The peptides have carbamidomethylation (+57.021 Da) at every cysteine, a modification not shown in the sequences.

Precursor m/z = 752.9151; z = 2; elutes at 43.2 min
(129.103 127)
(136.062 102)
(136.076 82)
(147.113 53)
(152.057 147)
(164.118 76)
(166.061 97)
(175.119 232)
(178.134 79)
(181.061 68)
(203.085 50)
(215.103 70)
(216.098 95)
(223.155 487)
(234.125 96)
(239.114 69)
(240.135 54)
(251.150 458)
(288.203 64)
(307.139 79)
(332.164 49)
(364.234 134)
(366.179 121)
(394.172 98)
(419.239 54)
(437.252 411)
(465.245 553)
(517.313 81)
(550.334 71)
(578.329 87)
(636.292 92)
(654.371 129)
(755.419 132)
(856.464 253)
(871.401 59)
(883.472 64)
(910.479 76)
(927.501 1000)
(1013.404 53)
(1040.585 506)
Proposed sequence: VDLHIATTHTQIR, very strong, 99%
Modified residues: none
Molecular formula: C65H109N21O20
Theoretical neutral mass: 1503.8158 Da
Precursor mass error: -0.1 ppm
Bond coverage: 9 of 12
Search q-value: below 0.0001
From protein: Cys regulon transcriptional activator ( LysR-family transcriptional regulator) (cysB, B4F187)
Protein's organism: Proteus mirabilis
Precursor neutral mass: 1503.816 Da
What each peak is: 175.12: y1, 288.20: y2, 517.31: y4, 654.37: y5, 755.42: y6, 856.46: y7, 927.50: y8, 1040.59: y9, 215.10: b2, 465.25: b4, 578.33: b5, 910.48: y8-NH3, 437.25: a4, 550.33: a5, 223.16: internal-LH-CO, 239.11: internal-TH, 251.15: internal-LH, 364.23: internal-LHI, 366.18: internal-DLH

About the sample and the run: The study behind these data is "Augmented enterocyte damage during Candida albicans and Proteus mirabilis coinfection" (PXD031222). Organisms in this study: Candida albicans and Proteus mirabilis HI4320. Conditions of this sample: strain: HI4320; medium: KBM cell culture medium; treatment: none (unconditioned medium); time: 5 h. The proteins had been digested by trypsin. MS instrument: Q Exactive HF.